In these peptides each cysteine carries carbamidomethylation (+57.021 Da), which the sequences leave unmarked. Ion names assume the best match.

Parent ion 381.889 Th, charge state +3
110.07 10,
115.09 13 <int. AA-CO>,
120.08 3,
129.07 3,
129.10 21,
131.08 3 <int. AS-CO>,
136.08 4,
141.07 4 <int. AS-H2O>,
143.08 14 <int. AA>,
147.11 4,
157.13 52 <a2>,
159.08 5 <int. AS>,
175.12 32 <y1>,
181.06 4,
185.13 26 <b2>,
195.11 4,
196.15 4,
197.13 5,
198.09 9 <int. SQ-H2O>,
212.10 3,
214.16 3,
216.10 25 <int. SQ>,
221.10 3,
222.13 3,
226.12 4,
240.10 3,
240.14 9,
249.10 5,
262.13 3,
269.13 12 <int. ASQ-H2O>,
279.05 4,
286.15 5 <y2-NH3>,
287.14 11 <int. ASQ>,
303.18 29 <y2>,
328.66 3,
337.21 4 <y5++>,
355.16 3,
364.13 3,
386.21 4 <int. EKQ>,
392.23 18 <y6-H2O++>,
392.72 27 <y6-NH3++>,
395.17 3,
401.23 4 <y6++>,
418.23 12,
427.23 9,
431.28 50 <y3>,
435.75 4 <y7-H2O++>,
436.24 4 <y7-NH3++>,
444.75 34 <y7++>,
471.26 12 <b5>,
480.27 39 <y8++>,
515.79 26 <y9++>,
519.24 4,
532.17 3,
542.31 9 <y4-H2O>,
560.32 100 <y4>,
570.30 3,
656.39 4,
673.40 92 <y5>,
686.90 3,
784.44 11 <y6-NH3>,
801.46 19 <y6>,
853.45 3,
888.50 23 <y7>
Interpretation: LAASQIEKQR (prob. 99%)
PTMs: none; Formula: C48H86N16O16; Matched intensity: 82%; Cleavages seen: 9 of 9

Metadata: Sample: Homo sapiens. Proteolysis: trypsin. MS/MS fragmentation: HCD.